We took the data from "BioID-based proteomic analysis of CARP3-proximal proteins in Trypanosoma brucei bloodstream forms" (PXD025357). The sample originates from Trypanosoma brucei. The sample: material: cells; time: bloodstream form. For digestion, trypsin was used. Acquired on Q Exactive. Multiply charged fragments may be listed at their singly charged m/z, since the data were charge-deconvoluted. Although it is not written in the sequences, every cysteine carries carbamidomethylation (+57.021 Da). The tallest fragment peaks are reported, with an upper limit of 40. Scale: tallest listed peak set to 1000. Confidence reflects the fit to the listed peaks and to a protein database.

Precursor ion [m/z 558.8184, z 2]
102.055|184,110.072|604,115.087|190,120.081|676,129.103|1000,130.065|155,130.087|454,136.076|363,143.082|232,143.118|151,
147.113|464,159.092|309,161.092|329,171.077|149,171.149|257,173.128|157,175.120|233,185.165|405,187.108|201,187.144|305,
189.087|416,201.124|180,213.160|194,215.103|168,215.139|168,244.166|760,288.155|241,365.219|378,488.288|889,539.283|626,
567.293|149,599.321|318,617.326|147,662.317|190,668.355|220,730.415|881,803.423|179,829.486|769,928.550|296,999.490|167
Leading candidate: TSVVLEPFPK, 99%
PTMs: none
Error: -0.4 ppm
Backbone bonds with an ion: 7 of 9
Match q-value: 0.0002
Observed mass: 1115.622 Da
Stretches of unproven order: T1-S2, P7-F8
Ions assigned:
y1: 147.113
y2: 244.166
y4: 488.288
y5: 617.326
y6: 730.415
y7: 829.486
y8: 928.550
b2: 189.087
b3: 288.155
y1-H2O: 129.103
y1-NH3: 130.087
y5-H2O: 599.321
b2-H2O: 171.077
a2: 161.092
internal VL-CO: 185.165
internal SV: 187.108
internal VL: 213.160
Imm-E: 102.055
Imm-F: 120.081